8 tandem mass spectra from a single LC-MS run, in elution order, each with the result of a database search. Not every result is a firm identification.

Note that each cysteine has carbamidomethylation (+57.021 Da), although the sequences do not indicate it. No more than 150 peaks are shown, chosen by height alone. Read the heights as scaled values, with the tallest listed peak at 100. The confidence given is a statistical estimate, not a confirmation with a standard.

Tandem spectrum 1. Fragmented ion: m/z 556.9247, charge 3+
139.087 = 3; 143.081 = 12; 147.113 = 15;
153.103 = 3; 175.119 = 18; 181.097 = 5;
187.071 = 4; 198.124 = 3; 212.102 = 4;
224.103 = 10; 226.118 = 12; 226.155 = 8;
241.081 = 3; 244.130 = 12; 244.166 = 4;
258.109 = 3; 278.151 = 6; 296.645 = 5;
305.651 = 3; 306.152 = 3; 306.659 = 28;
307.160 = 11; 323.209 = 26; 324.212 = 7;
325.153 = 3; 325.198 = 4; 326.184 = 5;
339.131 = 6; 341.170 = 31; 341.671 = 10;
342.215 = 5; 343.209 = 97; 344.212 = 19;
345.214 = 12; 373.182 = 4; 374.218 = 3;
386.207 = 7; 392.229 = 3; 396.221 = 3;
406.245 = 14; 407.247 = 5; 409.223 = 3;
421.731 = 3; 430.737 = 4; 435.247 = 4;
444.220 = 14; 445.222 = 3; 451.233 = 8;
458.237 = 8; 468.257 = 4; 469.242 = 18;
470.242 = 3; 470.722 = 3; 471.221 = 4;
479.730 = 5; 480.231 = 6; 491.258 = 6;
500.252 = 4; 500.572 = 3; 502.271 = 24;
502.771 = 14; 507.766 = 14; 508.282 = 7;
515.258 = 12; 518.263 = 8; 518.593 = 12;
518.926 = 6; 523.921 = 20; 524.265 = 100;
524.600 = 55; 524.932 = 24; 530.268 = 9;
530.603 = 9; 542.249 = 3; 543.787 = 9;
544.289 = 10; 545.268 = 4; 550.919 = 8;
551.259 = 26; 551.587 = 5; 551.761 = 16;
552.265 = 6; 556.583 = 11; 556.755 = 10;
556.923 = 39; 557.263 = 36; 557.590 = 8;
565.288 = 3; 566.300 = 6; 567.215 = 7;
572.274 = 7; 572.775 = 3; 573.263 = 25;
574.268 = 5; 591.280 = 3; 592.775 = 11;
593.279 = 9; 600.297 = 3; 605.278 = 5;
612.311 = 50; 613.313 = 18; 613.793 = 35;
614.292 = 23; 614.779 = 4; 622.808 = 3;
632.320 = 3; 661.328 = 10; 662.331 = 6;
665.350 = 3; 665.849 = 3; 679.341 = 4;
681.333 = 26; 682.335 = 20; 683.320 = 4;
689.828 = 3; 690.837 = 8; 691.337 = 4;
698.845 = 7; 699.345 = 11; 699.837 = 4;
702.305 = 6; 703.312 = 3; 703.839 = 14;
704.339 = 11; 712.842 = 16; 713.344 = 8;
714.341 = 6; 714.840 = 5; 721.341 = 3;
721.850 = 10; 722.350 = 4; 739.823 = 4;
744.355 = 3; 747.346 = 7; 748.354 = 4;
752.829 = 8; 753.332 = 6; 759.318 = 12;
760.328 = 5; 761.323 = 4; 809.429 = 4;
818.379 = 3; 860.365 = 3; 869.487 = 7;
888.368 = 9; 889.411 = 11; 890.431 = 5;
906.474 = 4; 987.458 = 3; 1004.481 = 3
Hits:
- RSEAEEGEVRT(ph)PTK 0.55
- RSEAEEGEVRTPT(ph)K 0.40
Species: Mus musculus
Labelled peaks, assuming the first: y_1 at 147.113, y_6-H3PO4++ at 342.215, b_3 at 373.182, y_8-H3PO4++ at 435.247, b_4 at 444.220, b_4 isotope at 445.222, prec-H3PO4+++ at 524.265, prec-H3PO4+++ isotope at 524.600, prec-H3PO4+++ 2nd isotope at 524.932, a_5 at 545.268, prec-H2O+++ at 550.919, prec+++ at 556.923, b_10++ at 572.274, b_10++ isotope at 572.775, b_5 at 573.263, b_5 isotope at 574.268, b_11-H3PO4++ at 613.793, b_11-H3PO4++ isotope at 614.292, b_6 at 702.305, b_6 isotope at 703.312, b_13-H3PO4++ at 712.842, b_13-H3PO4++ isotope at 713.344, b_13-H2O++ at 752.829, b_13-H2O++ isotope at 753.332, y_8-H3PO4 at 869.487, b_8 at 888.368

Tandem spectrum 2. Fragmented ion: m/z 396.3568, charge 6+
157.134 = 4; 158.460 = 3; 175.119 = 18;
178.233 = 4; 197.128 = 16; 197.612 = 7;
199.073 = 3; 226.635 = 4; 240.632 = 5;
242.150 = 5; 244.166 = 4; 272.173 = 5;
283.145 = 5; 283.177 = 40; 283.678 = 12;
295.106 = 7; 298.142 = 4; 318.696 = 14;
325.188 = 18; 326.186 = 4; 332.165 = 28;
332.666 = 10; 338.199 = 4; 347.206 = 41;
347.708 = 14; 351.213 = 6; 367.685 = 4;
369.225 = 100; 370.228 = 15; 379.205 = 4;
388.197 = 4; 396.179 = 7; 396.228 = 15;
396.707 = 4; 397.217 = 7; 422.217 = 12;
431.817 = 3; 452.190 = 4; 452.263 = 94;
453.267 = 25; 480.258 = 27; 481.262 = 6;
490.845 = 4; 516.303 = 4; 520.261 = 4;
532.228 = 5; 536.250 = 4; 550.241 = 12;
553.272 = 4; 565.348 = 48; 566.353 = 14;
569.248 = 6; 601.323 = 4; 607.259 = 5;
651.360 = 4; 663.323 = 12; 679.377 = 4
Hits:
- LQTHDESSLPLPQPS(ph)PFM(ox)PR 0.35
- LQTHDESS(ph)LPLPQPSPFM(ox)PR 0.30
- LQTHDES(ph)SLPLPQPSPFM(ox)PR 0.20
Species: Mus musculus
Labelled peaks, assuming the first: y_1 at 175.119, b_4++ at 240.632, b_2 at 242.150, y_2 at 272.173, b_5++ at 298.142, b_3-H2O at 325.188, y_5++ at 332.165, y_5++ isotope at 332.666, a_4 at 452.263, a_4 isotope at 453.267, b_4 at 480.258, b_4 isotope at 481.262, y_5 at 663.323

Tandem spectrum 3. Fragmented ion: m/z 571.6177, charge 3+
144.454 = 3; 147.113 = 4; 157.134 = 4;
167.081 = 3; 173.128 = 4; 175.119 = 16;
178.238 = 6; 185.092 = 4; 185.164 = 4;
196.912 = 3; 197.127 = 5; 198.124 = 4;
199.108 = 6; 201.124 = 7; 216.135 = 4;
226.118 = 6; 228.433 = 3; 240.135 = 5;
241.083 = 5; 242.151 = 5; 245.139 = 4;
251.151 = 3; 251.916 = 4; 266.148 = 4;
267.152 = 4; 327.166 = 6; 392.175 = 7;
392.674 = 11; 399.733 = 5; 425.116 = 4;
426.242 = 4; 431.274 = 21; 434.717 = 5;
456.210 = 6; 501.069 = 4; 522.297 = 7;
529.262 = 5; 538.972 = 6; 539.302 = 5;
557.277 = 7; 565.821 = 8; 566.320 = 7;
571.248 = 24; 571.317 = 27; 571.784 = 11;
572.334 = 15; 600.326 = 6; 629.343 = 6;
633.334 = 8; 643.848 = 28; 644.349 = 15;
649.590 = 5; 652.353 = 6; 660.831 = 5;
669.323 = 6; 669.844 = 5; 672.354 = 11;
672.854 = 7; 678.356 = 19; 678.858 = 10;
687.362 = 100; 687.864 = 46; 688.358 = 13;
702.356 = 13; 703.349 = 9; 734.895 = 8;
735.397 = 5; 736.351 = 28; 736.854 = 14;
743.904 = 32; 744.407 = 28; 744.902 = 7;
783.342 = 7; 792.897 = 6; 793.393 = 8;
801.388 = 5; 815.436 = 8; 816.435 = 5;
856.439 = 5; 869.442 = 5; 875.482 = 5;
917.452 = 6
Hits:
- GALSSS(ph)LRDLSDAGKR 0.90
- GALSS(ph)SLRDLSDAGKR 0.10
Formula: C66H118N23O28P
Species: Mus musculus
Labelled peaks, assuming the first: int(LS-CO) at 173.128, y_1 at 175.119, int(LS) at 201.124, b_3 at 242.151, y_4 at 431.274, y_10++ at 565.821, y_10++ isotope at 566.320, y_11-H3PO4++ at 600.326, y_6 at 633.334, y_12-H3PO4++ at 643.848, y_12-H3PO4++ isotope at 644.349, y_13-H3PO4++ at 687.362, y_13-H3PO4++ isotope at 687.864, y_13++ at 736.351, y_13++ isotope at 736.854, y_14-H3PO4++ at 743.904, y_14-H3PO4++ isotope at 744.407, y_14-H3PO4++ 2nd isotope at 744.902, y_14++ at 792.897, y_14++ isotope at 793.393

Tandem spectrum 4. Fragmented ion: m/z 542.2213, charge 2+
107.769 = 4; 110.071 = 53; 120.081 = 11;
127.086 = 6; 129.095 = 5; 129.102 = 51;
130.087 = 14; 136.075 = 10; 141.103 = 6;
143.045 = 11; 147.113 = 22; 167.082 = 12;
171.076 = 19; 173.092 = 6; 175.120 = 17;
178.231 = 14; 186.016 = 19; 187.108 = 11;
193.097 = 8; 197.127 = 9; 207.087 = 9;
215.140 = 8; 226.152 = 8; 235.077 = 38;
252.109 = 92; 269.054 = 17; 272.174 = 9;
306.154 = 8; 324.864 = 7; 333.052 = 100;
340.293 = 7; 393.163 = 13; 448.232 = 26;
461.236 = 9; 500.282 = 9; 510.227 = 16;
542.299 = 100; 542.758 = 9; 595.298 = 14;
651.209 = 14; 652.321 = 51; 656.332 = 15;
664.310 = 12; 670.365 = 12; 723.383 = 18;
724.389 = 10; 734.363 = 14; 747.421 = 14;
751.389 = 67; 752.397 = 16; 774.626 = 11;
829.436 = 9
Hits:
- HNPVFGVM(ox)S(ph) 0.99
Formula: C44H67N12O16PS
Labelled peaks: Imm-H at 110.071, Imm-F at 120.081, y_1 at 186.016, int(PV) at 197.127, y_2-H3PO4 at 235.077, b_2 at 252.109, y_2-CH4SO at 269.054, y_2 at 333.052, b_4 at 448.232, b_5 at 595.298, b_6 at 652.321, b_7-NH3 at 734.363, b_7 at 751.389, b_7 isotope at 752.397

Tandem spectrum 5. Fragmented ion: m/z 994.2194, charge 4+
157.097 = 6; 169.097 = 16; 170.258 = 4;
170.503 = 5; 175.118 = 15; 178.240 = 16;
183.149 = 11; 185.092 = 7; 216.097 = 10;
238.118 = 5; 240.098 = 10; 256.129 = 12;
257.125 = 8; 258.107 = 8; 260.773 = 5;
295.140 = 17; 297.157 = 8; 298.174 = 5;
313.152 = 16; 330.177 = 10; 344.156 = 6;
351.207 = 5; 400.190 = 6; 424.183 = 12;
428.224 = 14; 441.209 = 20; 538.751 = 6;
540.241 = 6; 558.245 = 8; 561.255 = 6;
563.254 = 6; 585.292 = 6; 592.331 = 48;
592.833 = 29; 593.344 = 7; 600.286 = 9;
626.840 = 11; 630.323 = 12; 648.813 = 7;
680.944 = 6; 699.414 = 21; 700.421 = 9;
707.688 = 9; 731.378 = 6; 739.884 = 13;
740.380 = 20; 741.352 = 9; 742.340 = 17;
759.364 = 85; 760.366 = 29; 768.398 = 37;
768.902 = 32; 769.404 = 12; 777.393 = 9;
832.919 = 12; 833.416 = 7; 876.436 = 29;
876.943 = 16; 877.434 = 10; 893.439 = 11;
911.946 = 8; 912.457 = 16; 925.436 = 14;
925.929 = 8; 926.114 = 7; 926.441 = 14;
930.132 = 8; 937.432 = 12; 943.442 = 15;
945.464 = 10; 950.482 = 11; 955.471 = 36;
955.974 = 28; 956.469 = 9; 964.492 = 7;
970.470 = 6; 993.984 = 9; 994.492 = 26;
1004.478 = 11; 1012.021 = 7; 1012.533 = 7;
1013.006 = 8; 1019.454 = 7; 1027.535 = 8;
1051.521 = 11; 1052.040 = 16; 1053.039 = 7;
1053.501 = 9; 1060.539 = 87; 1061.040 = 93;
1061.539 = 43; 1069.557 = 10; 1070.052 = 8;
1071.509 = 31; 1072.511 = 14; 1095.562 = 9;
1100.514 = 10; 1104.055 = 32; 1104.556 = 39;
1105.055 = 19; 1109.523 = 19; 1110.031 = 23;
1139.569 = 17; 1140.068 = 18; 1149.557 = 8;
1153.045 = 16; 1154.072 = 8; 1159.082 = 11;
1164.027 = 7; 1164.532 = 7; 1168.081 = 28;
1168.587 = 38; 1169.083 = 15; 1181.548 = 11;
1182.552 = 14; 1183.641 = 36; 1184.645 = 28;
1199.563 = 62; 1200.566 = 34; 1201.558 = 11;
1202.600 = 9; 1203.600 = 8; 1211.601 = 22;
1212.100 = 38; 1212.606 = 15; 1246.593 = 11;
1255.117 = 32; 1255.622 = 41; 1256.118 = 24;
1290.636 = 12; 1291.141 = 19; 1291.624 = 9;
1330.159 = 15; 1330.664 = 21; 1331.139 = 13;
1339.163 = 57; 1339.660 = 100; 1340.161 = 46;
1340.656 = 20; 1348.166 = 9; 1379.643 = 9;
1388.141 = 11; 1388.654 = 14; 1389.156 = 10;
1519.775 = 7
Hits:
- KANSTQEPSQQPASSGASPLSASEGPES(ph)PGSSRPSVAGLR 0.99
Formula: C159H262N51O66P
Species: Mus musculus
Labelled peaks: int(PS-CO) at 157.097, int(PA) at 169.097, y_1 at 175.118, int(PS) at 185.092, int(SQ) at 216.097, int(PAS-H2O) at 238.118, int(QE-H2O) at 240.098, int(PAS) at 256.129, int(QQ) at 257.125, int(QE) at 258.107, int(PSQ-H2O) at 295.140, b_3-NH3 at 297.157, int(SPL) at 298.174, int(PSQ) at 313.152, int(SQQ) at 344.156, int(SSRP) at 428.224, int(PSQQ) at 441.209, int(PLSASE) at 585.292, y_12++ at 592.331, y_12++ isotope at 592.833, b_11++ at 600.286, y_13-H3PO4++ at 626.840, b_6 at 630.323, b_12++ at 648.813, y_7 at 699.414, y_7 isotope at 700.421, y_15-H3PO4++ at 739.884, y_15-H3PO4++ isotope at 740.380, b_7-H2O at 741.352, b_7-NH3 at 742.340, b_7 at 759.364, b_7 isotope at 760.366, y_16-H3PO4++ at 768.398, y_16-H3PO4++ isotope at 768.902, y_16-H3PO4++ 2nd isotope at 769.404, y_17-H3PO4++ at 832.919, y_17-H3PO4++ isotope at 833.416, y_18-H3PO4++ at 876.436, y_18-H3PO4++ isotope at 876.943, y_19-H3PO4++ at 911.946, y_18++ at 925.436, y_18++ isotope at 925.929, b_9 at 943.442, y_20-H3PO4++ at 955.471, y_20-H3PO4++ isotope at 955.974, y_20-H3PO4++ 2nd isotope at 956.469, y_21-H3PO4++ at 1012.021, b_10-H2O at 1053.501, y_22-H3PO4++ at 1060.539, y_22-H3PO4++ isotope at 1061.040, y_22-H3PO4++ 2nd isotope at 1061.539, y_11-NH3 at 1069.557, b_10 at 1071.509, b_10 isotope at 1072.511, y_22-H2O++ at 1100.514, y_23-H3PO4++ at 1104.055, y_23-H3PO4++ isotope at 1104.556, y_23-H3PO4++ 2nd isotope at 1105.055, y_22++ at 1109.523, y_22++ isotope at 1110.031, y_24-H3PO4++ at 1139.569, y_24-H3PO4++ isotope at 1140.068, y_23++ at 1153.045, y_25-H3PO4++ at 1168.081, y_25-H3PO4++ isotope at 1168.587, y_25-H3PO4++ 2nd isotope at 1169.083, b_11-H2O at 1181.548, b_11-NH3 at 1182.552, y_12 at 1183.641, y_12 isotope at 1184.645, b_11 at 1199.563, b_11 isotope at 1200.566, y_26-H3PO4++ at 1211.601, y_26-H3PO4++ isotope at 1212.100, y_26-H3PO4++ 2nd isotope at 1212.606, y_27-H3PO4++ at 1255.117, y_27-H3PO4++ isotope at 1255.622, y_27-H3PO4++ 2nd isotope at 1256.118, y_28-H3PO4++ at 1290.636, y_28-H3PO4++ isotope at 1291.141, y_29-H3PO4++ at 1339.163, y_29-H3PO4++ isotope at 1339.660, y_29-H3PO4++ 2nd isotope at 1340.161, y_29-H3PO4++ 3rd isotope at 1340.656, y_29-NH3++ at 1379.643, y_29++ at 1388.141, y_29++ isotope at 1388.654, y_29++ 2nd isotope at 1389.156

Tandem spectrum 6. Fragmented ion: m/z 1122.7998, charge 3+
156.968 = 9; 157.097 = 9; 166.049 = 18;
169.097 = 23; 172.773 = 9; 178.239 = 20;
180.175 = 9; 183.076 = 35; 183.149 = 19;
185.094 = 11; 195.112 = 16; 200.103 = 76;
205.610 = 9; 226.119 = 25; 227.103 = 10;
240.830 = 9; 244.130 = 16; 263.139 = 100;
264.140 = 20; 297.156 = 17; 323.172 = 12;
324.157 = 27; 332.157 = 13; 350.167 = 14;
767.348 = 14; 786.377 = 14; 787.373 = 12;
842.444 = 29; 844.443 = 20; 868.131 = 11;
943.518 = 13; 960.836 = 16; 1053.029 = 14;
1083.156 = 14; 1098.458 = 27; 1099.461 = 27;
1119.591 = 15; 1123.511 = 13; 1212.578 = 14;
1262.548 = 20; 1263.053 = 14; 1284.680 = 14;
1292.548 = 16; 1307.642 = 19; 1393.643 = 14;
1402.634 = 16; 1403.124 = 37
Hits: unassigned

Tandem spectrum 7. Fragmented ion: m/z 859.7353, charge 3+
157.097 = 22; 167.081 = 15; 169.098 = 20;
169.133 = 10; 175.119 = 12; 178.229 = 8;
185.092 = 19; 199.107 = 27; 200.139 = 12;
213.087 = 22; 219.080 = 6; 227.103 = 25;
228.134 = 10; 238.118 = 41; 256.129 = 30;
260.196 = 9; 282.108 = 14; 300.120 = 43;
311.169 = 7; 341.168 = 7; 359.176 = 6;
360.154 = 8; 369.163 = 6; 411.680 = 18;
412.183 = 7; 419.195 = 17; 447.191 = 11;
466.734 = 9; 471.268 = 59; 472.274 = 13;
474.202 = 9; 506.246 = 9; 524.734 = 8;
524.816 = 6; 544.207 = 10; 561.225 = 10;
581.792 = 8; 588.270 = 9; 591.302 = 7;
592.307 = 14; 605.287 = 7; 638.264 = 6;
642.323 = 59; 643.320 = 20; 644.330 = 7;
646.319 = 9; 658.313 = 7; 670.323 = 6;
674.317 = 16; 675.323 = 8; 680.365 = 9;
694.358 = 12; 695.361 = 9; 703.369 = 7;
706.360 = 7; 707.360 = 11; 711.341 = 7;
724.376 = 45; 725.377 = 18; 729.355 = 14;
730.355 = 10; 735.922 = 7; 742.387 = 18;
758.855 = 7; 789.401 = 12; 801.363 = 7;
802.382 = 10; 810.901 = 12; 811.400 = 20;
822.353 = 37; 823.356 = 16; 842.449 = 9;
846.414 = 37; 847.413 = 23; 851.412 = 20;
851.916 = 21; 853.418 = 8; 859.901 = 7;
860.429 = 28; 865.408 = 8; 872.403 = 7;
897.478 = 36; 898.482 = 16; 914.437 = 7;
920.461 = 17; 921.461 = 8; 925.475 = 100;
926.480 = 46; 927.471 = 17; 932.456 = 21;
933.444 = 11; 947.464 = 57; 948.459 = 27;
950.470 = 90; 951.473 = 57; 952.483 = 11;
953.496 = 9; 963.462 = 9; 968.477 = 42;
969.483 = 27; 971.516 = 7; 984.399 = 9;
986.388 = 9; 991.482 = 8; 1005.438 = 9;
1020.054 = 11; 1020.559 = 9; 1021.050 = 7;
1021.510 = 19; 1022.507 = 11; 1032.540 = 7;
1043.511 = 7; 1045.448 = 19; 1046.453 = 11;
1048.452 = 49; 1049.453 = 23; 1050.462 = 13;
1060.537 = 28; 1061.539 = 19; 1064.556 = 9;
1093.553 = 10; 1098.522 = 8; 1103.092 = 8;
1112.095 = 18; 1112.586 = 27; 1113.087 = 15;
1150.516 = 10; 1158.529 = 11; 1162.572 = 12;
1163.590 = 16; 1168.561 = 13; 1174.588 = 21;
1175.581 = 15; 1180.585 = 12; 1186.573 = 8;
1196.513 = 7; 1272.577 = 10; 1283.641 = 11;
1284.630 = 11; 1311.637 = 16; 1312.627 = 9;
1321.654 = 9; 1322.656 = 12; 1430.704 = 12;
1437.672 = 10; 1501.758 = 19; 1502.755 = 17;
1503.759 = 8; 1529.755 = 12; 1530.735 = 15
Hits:
- SRSPVDSPVPASMFAPEPSS(ph)PGAAR 0.90
- SRSPVDSPVPASMFAPEPS(ph)SPGAAR 0.10
Formula: C107H170N31O39PS
Species: Mus musculus
Labelled peaks, assuming the first: y_1 at 175.119, int(PAS-H2O) at 238.118, int(PAS) at 256.129, int(DSP-H2O) at 282.108, int(DSP) at 300.120, y_8++ at 411.680, y_8++ isotope at 412.183, y_5 at 471.268, y_5 isotope at 472.274, b_12-H2O++ at 581.792, y_6 at 638.264, b_6 at 642.323, b_6 isotope at 643.320, b_7-H2O at 711.341, y_8-H3PO4 at 724.376, y_8-H3PO4 isotope at 725.377, b_7 at 729.355, b_7 isotope at 730.355, y_8 at 822.353, y_8 isotope at 823.356, y_9-H3PO4 at 853.418, a_9 at 897.478, a_9 isotope at 898.482, b_9 at 925.475, b_9 isotope at 926.480, y_10-H3PO4 at 950.470, y_10-H3PO4 isotope at 951.473, y_10-H3PO4 2nd isotope at 952.483, y_11-H3PO4 at 1021.510, y_11-H3PO4 isotope at 1022.507, b_20-NH3++ at 1045.448, y_10 at 1048.452, y_10 isotope at 1049.453, y_10 2nd isotope at 1050.462, y_23-H2O++ at 1158.529, a_13 at 1283.641, b_13 at 1311.637, a_15 at 1501.758, a_15 isotope at 1502.755, a_15 2nd isotope at 1503.759, b_15 at 1529.755

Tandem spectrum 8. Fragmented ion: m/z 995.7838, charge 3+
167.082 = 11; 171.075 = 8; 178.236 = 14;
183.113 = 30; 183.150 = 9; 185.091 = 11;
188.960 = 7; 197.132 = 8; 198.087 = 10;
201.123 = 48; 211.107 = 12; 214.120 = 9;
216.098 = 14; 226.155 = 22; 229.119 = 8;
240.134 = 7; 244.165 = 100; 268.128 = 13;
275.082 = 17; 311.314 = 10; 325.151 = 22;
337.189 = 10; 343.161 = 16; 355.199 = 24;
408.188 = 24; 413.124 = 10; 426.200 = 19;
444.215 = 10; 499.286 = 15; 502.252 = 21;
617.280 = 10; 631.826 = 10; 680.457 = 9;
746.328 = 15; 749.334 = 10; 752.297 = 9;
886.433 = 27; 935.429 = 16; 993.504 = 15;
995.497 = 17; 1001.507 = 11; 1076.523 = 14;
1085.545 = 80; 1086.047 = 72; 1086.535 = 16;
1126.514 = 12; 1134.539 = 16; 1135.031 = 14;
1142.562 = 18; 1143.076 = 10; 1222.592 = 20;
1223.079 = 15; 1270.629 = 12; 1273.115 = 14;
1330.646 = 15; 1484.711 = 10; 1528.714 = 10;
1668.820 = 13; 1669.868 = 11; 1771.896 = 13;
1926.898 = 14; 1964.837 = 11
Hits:
- EVNTCNPSTITGTLS(ph)RLSLDEDEEPK 0.45
- EVNTCNPSTITGTLSRLS(ph)LDEDEEPK 0.40
- EVNTCNPSTIT(ph)GTLSRLSLDEDEEPK 0.10
- EVNTCNPSTITGT(ph)LSRLSLDEDEEPK 0.05
Species: Mus musculus
Labelled peaks, assuming the first: int(PS-H2O) at 167.082, int(PS) at 185.091, int(NT-H2O) at 198.087, a_2 at 201.123, b_2-H2O at 211.107, int(VN) at 214.120, int(NT) at 216.098, y_2-H2O at 226.155, b_2 at 229.119, y_2 at 244.165, int(CN) at 275.082, b_3-H2O at 325.151, b_3 at 343.161, y_3-H2O at 355.199, b_4-H2O at 426.200, b_4 at 444.215, y_4 at 502.252, y_5 at 617.280, y_6 at 746.328, y_12++ at 749.334, y_16-H3PO4++ at 886.433, y_16++ at 935.429, y_18-H3PO4++ at 993.504, y_20-H3PO4++ at 1085.545, y_20-H3PO4++ isotope at 1086.047, y_20++ at 1134.539, y_20++ isotope at 1135.031, y_21-H3PO4++ at 1142.562, y_22-H3PO4++ at 1222.592, y_23-H3PO4++ at 1273.115, y_11 at 1330.646, y_16-H3PO4 at 1771.896

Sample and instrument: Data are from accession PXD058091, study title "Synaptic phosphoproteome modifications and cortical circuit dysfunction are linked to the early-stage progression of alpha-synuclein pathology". Species of origin: Mus musculus. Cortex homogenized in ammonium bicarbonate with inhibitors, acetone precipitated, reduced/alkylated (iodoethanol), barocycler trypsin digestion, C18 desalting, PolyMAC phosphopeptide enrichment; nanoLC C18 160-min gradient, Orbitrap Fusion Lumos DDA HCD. Conditions of this sample: strain: C57; material: sensorimotor cortex homogenate; treatment: monomeric alpha-synuclein (control); time: 3 months post-injection; extract: phosphopeptide enrichment (PolyMAC). The protein sample was treated with trypsin for digestion. Mass spectrometer: Orbitrap Fusion Lumos. Fragmentation method: HCD.